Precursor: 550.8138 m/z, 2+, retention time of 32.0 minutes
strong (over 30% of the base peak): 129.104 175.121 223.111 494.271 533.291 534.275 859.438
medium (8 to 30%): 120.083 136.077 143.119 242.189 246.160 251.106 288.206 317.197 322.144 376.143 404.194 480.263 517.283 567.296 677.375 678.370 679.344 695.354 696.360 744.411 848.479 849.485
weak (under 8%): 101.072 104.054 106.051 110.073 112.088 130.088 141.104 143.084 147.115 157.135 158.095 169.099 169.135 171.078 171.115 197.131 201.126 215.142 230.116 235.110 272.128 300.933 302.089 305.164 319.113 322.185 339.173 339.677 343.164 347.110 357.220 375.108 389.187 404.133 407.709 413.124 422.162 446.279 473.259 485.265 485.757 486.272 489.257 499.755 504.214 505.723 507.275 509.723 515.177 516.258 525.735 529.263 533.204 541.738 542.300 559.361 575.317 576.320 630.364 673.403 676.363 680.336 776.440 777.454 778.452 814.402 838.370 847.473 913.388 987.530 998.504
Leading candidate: LKDNLINDR
Confidence: 99%
Modifications: none
Elemental formula: C46H81N15O16
Monoisotopic mass: 1099.5986 Da
Precursor mass error: +13.1 ppm
Share of listed intensity explained: 25%
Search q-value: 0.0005
Observed mass: 1099.613 Da
Residues whose order the peaks leave open: N7-D8
Ion assignments: y1 (175.12); y3 (404.19); y4 (517.28); y5 (630.36); y6 (744.41); y7 (859.44); y8 (987.53); y8++ (494.27); b2 (242.19); b3 (357.22); y1-NH3 (158.10); y8-H2O++ (485.27); y8-NH3++ (485.76); precursor-NH3++ (542.30); int. DNL (343.16); immonium R-NH3 (112.09)

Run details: Sample conditions: material: bacterial cells; medium: meat simulation medium; time: exponential growth phase. The digest was prepared with trypsin. Peptides were fragmented with HCD and the spectra were recorded on Q Exactive HF-X.